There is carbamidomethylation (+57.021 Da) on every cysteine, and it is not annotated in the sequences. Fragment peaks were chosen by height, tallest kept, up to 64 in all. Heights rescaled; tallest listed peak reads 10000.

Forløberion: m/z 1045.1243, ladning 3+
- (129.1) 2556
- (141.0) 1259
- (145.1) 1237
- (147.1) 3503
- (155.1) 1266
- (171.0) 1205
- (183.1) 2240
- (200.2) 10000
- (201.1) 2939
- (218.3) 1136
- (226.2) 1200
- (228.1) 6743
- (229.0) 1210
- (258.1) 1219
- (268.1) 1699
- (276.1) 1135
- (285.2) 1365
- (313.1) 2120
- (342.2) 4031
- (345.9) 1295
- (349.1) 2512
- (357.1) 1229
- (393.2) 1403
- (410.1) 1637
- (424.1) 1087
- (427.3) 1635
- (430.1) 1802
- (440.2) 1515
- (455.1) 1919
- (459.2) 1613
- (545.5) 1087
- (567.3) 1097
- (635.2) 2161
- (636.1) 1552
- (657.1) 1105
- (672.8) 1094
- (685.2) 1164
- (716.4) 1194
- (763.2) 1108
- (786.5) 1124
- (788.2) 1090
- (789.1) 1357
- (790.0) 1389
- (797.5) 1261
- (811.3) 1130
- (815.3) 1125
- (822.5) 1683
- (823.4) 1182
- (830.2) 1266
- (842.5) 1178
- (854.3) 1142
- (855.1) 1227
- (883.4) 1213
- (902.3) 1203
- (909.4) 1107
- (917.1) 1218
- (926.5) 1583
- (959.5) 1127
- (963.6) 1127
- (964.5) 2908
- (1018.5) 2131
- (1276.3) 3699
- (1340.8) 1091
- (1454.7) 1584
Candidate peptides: {"NLGGLETEDDYGYQGHVQTCNFSAQMAK": "fairly high"}
Elemental formula: C132H197N37O48S2
Precursor error: -1.4 ppm
Matched intensity: 39%
Bonds covered: 10 of 27
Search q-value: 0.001
Protein match: Cathepsin F (Ctsf, Q9R013)
Position in protein: 325-352
Taxon: Mus musculus
Observed mass: 3132.351 Da
Residues whose order the peaks leave open: N1-L2, E6-T7, E8-Y13, G15-F22, S23-Q25, M26-A27
Peak annotations:
200.2 → a2 or y2-H2O
228.1 → b2
342.2 → b4
147.1 → y1
129.1 → y1-H2O
349.1 → y3
635.2 → y6
455.1 → b5
268.1 → b3-NH3
459.2 → y4-H2O
926.5 → y16-H2O^2
790.0 → y14^2
285.2 → b3
685.2 → b7
854.3 → y15^2
567.3 → b6-NH3

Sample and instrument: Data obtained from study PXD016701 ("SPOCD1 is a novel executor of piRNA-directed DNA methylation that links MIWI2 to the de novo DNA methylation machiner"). The material is from Mus musculus. Sample conditions: material: foetal testis; time: embryonic day 16.5; genotype: Spocd1 HA-tagged (Spocd1HA/+); treatment: benzonase; extract: anti-HA immunoprecipitation. Cleaved with trypsin. Instrument: Orbitrap Fusion Lumos, HCD. MS2 resolution: low (0.5 m/z tolerance).